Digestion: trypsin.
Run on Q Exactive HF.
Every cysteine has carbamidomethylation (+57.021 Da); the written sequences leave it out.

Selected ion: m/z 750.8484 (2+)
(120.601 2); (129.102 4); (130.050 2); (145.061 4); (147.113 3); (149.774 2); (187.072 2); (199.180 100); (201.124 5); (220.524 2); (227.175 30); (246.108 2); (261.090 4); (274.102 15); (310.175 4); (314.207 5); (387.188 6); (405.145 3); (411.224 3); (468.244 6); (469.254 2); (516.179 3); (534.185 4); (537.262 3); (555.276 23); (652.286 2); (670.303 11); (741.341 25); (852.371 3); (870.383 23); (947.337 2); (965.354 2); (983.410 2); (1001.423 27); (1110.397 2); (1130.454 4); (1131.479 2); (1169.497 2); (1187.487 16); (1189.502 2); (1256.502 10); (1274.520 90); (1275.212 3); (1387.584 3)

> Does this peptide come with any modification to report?
No, there is none to report.

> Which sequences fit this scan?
{"IISGEMEADSGTYK": "confident"}

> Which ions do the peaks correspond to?
mz,ion
129.10,y1-H2O
145.06,int SG
147.11,y1
187.07,int GE
199.18,a2
201.12,int IS
227.18,b2
246.11,int SGT
261.09,int EM
274.10,int SGE
310.18,y2
314.21,b3
387.19,int ISGE
405.15,int SGEM
411.22,y3
468.24,y4
537.26,y5-H2O
555.28,y5
670.30,y6
741.34,y7
852.37,y8-H2O
870.38,y8
983.41,y9-H2O
1001.42,y9
1187.49,y11
1256.50,y12-H2O
1274.52,y12

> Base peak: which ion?
The peak at m/z 199.180 comes from a2, that is, the first 2 residues (II), charge 1+, minus CO.

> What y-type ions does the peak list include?
y1, y2, y3, y4, y5, y6, y7, y8, y9, y11 and y12.

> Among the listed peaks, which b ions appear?
b2 and b3.